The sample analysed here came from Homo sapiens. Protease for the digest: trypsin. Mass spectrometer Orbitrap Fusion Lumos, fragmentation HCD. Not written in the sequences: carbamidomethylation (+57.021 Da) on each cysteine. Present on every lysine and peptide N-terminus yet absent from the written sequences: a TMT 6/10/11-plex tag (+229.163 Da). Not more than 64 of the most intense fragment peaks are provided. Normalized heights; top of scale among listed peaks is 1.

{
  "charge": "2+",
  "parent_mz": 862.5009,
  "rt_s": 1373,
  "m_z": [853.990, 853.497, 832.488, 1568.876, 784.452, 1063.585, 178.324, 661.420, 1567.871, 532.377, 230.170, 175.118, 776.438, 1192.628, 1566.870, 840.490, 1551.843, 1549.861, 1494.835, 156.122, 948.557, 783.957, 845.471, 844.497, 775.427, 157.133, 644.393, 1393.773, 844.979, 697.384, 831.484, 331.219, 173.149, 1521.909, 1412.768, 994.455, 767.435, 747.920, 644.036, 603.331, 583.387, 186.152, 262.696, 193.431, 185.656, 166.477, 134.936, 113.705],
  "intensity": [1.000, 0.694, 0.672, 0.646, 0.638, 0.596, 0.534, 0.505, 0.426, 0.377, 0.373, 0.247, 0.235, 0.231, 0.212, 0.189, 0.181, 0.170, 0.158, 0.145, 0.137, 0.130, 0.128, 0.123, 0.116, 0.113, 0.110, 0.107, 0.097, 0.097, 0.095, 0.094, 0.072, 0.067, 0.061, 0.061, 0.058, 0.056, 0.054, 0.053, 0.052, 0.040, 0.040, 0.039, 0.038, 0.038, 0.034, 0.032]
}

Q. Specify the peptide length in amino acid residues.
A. It contains 8 residues.

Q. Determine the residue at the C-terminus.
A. That is arginine (R).

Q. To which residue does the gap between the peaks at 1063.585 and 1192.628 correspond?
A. The separation is 129.043, consistent with glutamate (E) at residue mass 129.043.

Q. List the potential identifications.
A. {"TMKEDEKR": "98%"}

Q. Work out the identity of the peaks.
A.
  175.118 y(1)
  230.170 whole tag
  331.219 b(1)
  532.377 y(2)
  644.393 y(3)-NH3
  661.420 y(3)
  697.384 y(7)^2
  776.438 y(4)
  853.497 precursor-H2O^2
  853.990 precursor-NH3^2
  948.557 b(4)
  1063.585 b(5)
  1192.628 b(6)
  1393.773 y(7)
  1549.861 b(7)

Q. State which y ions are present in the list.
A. y1, y2, y3, y4 and y7.

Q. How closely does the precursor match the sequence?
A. The theoretical value, m/z 862.5026, yields a relative error of -2.0 ppm.

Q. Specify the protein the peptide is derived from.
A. Apoptosis-inducing factor 1, mitochondrial (AIFM1, O95831), residues 87 to 94.

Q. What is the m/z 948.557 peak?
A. That's b(4) at m/z 948.557, in other words the first 4 residues (TMKE), charge 1+.